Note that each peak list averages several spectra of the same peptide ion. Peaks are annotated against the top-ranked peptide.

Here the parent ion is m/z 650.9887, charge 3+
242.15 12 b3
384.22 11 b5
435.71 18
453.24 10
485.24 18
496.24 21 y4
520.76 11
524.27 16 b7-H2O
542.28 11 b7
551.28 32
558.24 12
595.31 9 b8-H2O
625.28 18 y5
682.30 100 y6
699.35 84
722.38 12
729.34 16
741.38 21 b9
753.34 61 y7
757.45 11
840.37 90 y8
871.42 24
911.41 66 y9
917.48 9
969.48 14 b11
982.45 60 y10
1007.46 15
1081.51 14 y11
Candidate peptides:
1) VAAAAASAQEVAASAGESSFR, near certain
Modified residues: none
Chemical formula: C81H131N25O31
Theoretical neutral mass: 1949.9443 Da
Backbone bonds with an ion: 12 of 20

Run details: The sample analysed here came from Zea mays. The peptide ions were fragmented by CID.